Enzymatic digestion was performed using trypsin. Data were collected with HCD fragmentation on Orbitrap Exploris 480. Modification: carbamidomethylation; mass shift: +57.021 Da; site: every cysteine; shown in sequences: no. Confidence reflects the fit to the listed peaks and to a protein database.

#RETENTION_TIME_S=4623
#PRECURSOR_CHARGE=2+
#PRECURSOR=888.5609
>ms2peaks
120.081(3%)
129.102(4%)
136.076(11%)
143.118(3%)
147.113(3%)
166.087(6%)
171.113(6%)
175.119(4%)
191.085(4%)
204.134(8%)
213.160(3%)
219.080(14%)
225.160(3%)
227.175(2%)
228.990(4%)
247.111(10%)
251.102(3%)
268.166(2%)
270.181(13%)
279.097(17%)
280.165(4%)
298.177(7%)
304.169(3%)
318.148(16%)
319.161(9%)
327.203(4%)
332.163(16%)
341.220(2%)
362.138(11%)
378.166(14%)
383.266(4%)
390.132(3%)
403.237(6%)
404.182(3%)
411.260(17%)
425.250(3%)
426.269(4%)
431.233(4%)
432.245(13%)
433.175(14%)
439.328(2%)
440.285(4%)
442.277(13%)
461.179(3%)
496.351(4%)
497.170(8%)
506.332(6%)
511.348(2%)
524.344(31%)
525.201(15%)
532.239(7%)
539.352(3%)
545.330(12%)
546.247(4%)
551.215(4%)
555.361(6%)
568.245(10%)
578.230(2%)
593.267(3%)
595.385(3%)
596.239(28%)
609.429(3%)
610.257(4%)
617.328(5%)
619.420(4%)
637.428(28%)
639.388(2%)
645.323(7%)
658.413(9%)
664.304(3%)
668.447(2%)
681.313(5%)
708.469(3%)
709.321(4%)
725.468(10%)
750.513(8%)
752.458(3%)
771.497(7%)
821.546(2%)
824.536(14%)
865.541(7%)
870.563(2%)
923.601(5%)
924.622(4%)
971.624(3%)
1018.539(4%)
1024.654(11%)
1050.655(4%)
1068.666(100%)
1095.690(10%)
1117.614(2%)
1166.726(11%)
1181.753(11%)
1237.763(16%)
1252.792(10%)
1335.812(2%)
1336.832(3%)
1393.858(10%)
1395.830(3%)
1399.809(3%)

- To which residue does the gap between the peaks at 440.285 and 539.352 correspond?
  Measured gap 99.067 versus residue mass 99.068: a match to valine (V).

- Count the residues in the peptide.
  It has 19 residues.

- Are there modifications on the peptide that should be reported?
  Nope.

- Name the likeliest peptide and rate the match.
  1) GIVIGVAAATVVGIIPGLR - very high, 99%

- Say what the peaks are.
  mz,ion
143.118,a2
171.113,b2
175.119,y1
270.181,b3
383.266,b4
425.250,y4-NH3
440.285,b5
442.277,y4
539.352,b6
555.361,y5
668.447,y6
725.468,y7
824.536,y8
923.601,y9
1024.654,y10
1095.690,y11
1166.726,y12
1237.763,y13
1336.832,y14
1393.858,y15

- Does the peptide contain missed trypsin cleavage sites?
  The peptide contains none.

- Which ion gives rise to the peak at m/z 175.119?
  m/z 175.119 represents y1, namely the last residue (R), charge 1+.